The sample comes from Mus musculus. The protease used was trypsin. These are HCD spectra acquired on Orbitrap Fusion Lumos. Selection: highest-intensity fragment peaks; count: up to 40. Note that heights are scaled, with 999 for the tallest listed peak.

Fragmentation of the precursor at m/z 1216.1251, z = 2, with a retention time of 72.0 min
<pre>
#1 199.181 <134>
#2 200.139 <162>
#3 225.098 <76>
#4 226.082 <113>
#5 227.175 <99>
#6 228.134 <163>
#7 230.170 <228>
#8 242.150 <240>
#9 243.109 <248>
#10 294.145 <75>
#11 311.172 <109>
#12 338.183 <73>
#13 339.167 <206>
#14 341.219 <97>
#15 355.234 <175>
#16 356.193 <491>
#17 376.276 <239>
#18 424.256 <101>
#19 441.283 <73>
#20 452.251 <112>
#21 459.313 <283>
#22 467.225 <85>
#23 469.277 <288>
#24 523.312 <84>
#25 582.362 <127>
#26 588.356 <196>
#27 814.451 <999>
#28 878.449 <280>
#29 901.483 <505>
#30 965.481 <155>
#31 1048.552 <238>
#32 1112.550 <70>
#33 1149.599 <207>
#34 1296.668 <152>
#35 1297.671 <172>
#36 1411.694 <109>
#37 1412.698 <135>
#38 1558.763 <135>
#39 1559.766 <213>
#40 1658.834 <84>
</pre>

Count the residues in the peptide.
The peptide is 18 residues long.

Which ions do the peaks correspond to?
- y1, 376.276
- y2, 523.312
- y5, 878.449
- y6, 965.481
- y7, 1112.550
- b2, 227.175
- b3, 355.234
- b4, 469.277
- b5, 582.362
- y2-CH4SO, 459.313
- y3-CH4SO, 588.356
- y5-CH4SO, 814.451
- y6-CH4SO, 901.483
- y7-CH4SO, 1048.552
- y8-CH4SO, 1149.599
- y9-CH4SO, 1296.668
- y10-CH4SO, 1411.694
- y11-CH4SO, 1558.763
- b4-NH3, 452.251
- a2, 199.181
- a4, 441.283
- internal IQV, 341.219
- internal LQN, 356.193
- cleaved tag, 230.170
- y9-CH4SO 13C, 1297.671
- y10-CH4SO 13C, 1412.698
- y11-CH4SO 13C, 1559.766

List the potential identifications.
ILQNIQVFDFTFSPEEM[Oxidation]K[TMT6plex]
Conf.: 99%
Not ruled out: n/a

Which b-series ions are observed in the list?
b2, b3, b4 and b5.

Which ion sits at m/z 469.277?
m/z: 469.277 | Ion: b4 | Description: the first 4 residues (ILQN), charge 1+

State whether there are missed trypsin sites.
Missed cleavages: none.

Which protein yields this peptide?
Aldo-keto reductase family 1 member A1 (Akr1a1, Q9JII6), residues 270 to 287.